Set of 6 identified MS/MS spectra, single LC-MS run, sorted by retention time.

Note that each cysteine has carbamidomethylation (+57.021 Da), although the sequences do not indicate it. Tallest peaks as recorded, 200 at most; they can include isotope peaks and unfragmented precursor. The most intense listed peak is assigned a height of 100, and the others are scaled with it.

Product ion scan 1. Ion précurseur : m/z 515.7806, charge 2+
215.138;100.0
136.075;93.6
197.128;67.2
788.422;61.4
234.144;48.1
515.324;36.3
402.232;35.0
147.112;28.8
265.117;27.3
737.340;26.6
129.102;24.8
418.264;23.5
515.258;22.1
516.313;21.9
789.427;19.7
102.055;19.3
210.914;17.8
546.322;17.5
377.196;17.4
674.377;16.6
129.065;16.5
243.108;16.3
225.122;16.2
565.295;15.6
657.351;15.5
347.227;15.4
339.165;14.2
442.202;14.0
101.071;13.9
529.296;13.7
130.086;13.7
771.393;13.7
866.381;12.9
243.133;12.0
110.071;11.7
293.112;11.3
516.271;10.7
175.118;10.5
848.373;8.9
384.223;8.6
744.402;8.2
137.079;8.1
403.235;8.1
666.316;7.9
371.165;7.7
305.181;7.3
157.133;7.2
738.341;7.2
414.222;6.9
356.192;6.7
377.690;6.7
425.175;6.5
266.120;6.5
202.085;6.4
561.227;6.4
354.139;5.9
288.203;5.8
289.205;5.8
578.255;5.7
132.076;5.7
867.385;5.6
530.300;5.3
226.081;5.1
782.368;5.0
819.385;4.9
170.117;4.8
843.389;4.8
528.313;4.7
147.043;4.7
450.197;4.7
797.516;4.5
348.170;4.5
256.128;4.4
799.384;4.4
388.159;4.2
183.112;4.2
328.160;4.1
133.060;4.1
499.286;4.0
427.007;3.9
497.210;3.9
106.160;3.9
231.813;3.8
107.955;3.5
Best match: EINQQALSK (0.99)
Precursor mass error: +1.1 ppm
Intensity explained: 45%
Order not fixed by the main ion series: E1-I2
Annotation: imm(Q) 101.071, a1 102.055, y1-H2O 129.102, y1-NH3 130.086, y1 147.112, a2 215.138, b2-H2O 225.122, y2 234.144, int NQ 243.108, b2 243.133, int QQA 328.160, b3-H2O 339.165, y3 347.227, int INQ 356.192, int NQQ 371.165, y4 418.264, int NQQA 442.202, y5-H2O 528.313, y5-NH3 529.296, y5-NH3 13C 530.300, y5 546.322, y6-NH3 657.351, b6-H2O 666.316, y6 674.377, y7-NH3 771.393, y7 788.422, y7 13C 789.427

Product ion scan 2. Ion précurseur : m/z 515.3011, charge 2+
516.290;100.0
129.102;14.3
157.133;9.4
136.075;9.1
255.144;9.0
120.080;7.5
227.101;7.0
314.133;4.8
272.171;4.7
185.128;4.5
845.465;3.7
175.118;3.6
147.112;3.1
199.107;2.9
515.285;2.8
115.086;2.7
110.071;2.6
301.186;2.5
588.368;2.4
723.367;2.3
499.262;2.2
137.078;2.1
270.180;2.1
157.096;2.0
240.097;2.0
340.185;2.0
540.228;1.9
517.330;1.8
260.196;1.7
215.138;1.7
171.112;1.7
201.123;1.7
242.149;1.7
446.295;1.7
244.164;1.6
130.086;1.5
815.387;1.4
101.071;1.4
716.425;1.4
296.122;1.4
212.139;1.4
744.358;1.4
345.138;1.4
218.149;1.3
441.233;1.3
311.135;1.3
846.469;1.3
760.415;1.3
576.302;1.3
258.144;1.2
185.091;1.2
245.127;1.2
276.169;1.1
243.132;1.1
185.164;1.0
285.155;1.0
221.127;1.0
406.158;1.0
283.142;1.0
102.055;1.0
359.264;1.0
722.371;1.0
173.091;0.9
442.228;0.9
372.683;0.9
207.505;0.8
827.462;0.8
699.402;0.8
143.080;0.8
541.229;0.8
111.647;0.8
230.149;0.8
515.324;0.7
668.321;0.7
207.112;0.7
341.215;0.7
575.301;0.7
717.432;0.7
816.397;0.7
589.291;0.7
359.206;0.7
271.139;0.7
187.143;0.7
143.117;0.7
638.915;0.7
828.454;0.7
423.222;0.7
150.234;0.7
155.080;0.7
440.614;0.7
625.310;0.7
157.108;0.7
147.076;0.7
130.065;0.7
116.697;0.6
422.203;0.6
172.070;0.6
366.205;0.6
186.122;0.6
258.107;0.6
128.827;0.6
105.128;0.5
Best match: ALEQAASVLK (0.99)
Precursor mass error: +1.0 ppm
Intensity explained: 19%
Order not fixed by the main ion series: A1-L2
Annotation: imm(Q) 101.071, imm(E) 102.055, y1-H2O 129.102, y1-NH3 130.086, y1 147.112, a2 157.133, b2 185.128, y2 260.196, y3 359.264, b4 442.228, y4 446.295, y5 517.330, y6 588.368, y7-NH3 699.402, y7 716.425, y7 13C 717.432, y8-H2O 827.462, y8 845.465, y8 13C 846.469

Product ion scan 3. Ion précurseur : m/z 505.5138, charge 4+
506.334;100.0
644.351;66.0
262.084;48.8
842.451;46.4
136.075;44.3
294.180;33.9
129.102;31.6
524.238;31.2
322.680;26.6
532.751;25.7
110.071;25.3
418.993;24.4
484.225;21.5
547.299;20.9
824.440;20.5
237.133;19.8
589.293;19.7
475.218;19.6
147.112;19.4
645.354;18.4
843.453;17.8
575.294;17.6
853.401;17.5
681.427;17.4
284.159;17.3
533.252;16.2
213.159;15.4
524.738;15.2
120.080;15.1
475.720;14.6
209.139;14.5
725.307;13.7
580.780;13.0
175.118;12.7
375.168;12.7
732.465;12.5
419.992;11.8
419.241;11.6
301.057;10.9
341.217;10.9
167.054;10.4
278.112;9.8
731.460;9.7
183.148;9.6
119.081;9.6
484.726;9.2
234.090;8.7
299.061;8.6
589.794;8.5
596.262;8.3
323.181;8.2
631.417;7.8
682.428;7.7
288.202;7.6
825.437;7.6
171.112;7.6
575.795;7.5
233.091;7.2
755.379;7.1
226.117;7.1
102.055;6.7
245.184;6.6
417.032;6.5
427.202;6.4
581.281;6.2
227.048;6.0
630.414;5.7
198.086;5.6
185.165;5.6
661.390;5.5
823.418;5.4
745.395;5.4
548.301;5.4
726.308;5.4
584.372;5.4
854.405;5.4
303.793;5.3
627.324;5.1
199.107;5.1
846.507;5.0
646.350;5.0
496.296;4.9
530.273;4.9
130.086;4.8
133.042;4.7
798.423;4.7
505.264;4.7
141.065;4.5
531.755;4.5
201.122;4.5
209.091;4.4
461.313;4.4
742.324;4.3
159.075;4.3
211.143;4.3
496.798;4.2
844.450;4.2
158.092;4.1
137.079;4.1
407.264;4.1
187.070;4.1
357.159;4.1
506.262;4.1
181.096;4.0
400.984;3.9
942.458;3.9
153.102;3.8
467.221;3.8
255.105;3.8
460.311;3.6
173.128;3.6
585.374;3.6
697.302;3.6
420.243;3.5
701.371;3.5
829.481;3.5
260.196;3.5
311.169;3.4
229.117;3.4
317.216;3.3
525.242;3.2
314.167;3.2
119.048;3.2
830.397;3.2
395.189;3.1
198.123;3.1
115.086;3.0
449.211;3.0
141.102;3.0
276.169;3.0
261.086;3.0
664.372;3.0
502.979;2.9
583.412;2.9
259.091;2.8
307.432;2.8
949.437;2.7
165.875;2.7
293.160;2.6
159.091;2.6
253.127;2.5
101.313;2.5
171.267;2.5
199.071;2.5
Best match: HVETEEKNPLPTPQMLR (0.99)
Precursor mass error: +0.3 ppm
Intensity explained: 47%
Order not fixed by the main ion series: H1-V2, E3-T4
Annotation: imm(E) 102.055, imm(H) 110.071, y1-NH3 158.092, int PT-CO 171.112, y1 175.118, int PT-H2O 181.096, int PL-CO 183.148, int PQ-CO 198.123, int PT 199.107, int VE-CO 201.122, a2 209.139, int PL 211.143, int PQ 226.117, int VE 229.117, b2 237.133, int EE 259.091, y2 288.202, y5-NH3 2+ 314.167, y5 2+ 322.680, y5 2+ 13C 323.181, int PQM 357.159, y3 419.241, y3 13C 420.243, b7 2+ 427.202, b4-H2O 449.211, b4 467.221, b8-H2O 2+ 475.218, b8-H2O 2+ 13C 475.720, b8 2+ 484.225, b8 2+ 13C 484.726, b9-NH3 2+ 524.238, b9-NH3 2+ 13C 524.738, b9-NH3 2+ 13C2 525.242, y4-NH3 530.273, b9 2+ 532.751, b9 2+ 13C 533.252, y4 547.299, y4 13C 548.301, b10-NH3 2+ 580.780, b10-NH3 2+ 13C 581.281, b10 2+ 589.293, b10 2+ 13C 589.794, b5 596.262, y5-NH3 627.324, y5 644.351, y5 13C 645.354, b6 725.307, b6 13C 726.308, y6 745.395, y7-H2O 824.440, y7-H2O 13C 825.437, y7 842.451, y7 13C 843.453, y7 13C2 844.450, b7 853.401, b7 13C 854.405, b8-H2O 949.437

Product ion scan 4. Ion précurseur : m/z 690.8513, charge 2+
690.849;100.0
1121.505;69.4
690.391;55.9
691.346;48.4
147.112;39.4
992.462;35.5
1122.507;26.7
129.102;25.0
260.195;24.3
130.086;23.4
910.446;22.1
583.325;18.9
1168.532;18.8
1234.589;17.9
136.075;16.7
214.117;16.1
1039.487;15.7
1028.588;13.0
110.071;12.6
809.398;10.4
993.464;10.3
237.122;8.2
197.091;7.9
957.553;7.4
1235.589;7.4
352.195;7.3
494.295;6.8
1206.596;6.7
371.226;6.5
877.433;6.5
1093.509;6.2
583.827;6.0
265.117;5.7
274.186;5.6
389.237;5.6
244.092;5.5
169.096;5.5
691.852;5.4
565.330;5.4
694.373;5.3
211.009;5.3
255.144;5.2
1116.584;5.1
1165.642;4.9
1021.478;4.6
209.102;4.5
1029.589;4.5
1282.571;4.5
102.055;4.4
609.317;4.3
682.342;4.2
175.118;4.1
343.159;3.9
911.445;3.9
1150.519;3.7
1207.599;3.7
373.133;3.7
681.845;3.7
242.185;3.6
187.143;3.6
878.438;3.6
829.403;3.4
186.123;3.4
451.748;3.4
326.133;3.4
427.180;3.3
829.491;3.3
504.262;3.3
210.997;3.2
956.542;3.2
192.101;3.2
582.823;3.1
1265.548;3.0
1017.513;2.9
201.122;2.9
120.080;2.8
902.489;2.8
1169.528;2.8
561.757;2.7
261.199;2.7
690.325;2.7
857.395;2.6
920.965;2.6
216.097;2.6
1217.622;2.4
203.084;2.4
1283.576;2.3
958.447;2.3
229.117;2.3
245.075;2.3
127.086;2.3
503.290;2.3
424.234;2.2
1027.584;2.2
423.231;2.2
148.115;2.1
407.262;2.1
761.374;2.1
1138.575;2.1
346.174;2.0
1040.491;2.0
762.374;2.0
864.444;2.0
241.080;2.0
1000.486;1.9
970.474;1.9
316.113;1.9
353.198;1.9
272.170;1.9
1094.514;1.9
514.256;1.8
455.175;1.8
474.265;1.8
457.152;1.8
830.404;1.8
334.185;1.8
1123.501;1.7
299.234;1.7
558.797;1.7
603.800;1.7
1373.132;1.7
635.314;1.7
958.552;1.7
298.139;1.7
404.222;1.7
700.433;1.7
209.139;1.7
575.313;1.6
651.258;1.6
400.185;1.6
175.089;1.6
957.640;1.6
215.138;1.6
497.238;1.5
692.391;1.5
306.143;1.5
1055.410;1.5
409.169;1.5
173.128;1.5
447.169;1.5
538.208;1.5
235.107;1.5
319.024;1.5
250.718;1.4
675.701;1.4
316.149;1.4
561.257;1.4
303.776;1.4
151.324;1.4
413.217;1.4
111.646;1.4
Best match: YTVDRLEDEIK (0.99)
Precursor mass error: -3.8 ppm
Intensity explained: 56%
Order not fixed by the main ion series: L6-E7
Annotation: imm(E) 102.055, y1-H2O 129.102, y1-NH3 130.086, imm(Y) 136.075, y1 147.112, y1 13C 148.115, int TV-CO 173.128, int TV 201.122, a2 237.122, y2-H2O 242.185, int ED 245.075, y2 260.195, y2 13C 261.199, b2 265.117, int TVD-H2O 298.139, int TVD 316.149, b3-H2O 346.174, y3-H2O 371.226, y3 389.237, y7 2+ 451.748, y4 504.262, int DRLE 514.256, y9 2+ 558.797, b9 2+ 561.257, y10 2+ 609.317, b5 635.314, p-H2O 2+ 681.845, p-NH3 2+ 682.342, p 2+ 690.849, p 2+ 13C 691.346, p 2+ 13C2 691.852, b7 877.433, b7 13C 878.438, y7 902.489, b8 992.462, b8 13C 993.464, y8-NH3 1000.486, y8 1017.513, a9 1093.509, a9 13C 1094.514, y9 1116.584, b9 1121.505, b9 13C 1122.507, b9 13C2 1123.501, a10 1206.596, a10 13C 1207.599, y10 1217.622, b10 1234.589, b10 13C 1235.589

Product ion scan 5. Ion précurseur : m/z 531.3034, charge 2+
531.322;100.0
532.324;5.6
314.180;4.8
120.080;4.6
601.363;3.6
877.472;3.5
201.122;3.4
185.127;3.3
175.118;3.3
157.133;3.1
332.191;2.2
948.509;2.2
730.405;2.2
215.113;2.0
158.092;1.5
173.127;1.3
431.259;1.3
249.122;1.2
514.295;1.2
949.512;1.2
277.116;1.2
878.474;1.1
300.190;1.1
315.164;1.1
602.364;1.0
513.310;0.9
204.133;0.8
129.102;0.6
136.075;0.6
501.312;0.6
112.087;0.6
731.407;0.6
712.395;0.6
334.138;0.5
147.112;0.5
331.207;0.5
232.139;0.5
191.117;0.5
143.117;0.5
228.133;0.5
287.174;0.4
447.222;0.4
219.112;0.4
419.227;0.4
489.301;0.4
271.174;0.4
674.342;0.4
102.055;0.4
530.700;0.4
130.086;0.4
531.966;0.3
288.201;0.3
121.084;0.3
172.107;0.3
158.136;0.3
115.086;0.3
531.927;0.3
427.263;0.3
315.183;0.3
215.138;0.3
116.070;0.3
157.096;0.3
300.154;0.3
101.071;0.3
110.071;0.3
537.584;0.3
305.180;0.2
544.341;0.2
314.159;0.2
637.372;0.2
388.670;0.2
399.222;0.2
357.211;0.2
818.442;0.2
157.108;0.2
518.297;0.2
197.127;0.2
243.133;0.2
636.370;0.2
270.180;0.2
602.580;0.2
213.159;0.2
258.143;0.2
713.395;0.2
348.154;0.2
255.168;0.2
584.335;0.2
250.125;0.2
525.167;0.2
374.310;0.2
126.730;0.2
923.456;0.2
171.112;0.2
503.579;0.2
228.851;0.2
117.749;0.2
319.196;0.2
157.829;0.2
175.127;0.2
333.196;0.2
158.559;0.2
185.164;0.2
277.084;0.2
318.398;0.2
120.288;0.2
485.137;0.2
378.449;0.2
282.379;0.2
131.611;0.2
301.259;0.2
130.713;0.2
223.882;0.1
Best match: IAFEGLVQGK (0.99)
Precursor mass error: +0.5 ppm
Intensity explained: 26%
Order not fixed by the main ion series: none
Annotation: imm(Q) 101.071, imm(E) 102.055, imm(F) 120.080, imm(F) 13C 121.084, y1-H2O 129.102, y1-NH3 130.086, int GL-CO 143.117, y1 147.112, a2 157.133, a2 13C 158.136, int GL 171.112, b2 185.127, int LV-CO 185.164, int AF-CO 191.117, y2 204.133, int LV 213.159, int AF 219.112, int VQ 228.133, int FE-CO 249.122, int FE-CO 13C 250.125, int GLV 270.180, int FE 277.116, int EGL 300.154, b3-H2O 314.180, y3-NH3 315.164, b3-H2O 13C 315.183, b3 332.191, b3 13C 333.196, int FEG 334.138, int AFE 348.154, int EGLV 399.222, y4 431.259, int FEGL 447.222, y5 544.341, y6-NH3 584.335, y6 601.363, y6 13C 602.364, b7-H2O 712.395, b7-H2O 13C 713.395, b7 730.405, b7 13C 731.407, y8 877.472, y8 13C 878.474, y9 948.509, y9 13C 949.512

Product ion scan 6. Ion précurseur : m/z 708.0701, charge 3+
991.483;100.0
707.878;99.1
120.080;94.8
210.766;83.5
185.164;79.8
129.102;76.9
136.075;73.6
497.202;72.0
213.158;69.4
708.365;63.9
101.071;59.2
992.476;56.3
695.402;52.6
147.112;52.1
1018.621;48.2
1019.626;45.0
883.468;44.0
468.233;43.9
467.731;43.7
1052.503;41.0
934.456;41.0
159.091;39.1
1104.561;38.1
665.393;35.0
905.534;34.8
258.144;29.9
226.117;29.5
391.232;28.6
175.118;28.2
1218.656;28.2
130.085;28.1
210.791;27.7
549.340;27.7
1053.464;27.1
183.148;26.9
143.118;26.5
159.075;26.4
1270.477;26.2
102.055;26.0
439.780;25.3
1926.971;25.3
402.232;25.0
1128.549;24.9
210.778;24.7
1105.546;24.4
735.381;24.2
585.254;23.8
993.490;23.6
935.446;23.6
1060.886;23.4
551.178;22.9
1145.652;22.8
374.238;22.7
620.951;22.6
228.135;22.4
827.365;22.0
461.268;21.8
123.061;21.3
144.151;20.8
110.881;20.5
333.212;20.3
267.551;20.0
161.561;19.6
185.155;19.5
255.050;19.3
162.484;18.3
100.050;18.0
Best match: LVEKPQPILLGPNDFSNIK (0.99)
Precursor mass error: +2.4 ppm
Intensity explained: 40%
Order not fixed by the main ion series: L1-V2, E3-Q6, P7-I8, P12-F15, N17-I18
Annotation: imm(Q) 101.071, imm(E) 102.055, imm(F) 120.080, y1-H2O 129.102, y1-NH3 130.085, y1 147.112, a2 185.164, b2 213.158, y3 374.238, y4 461.268, y8 2+ 467.731, y8 2+ 13C 468.233, b5-H2O 549.340, b6 695.402, b8 905.534, y8 934.456, y9 991.483, b9 1018.621, b9 13C 1019.626, y10 1104.561

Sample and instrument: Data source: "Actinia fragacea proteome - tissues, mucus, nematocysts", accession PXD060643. Origin (species): Actinia fragacea. Experimental condition: extract: SDT buffer protein extract, trypsin digest. The protease here was trypsin. Instrument of acquisition: Q Exactive HF.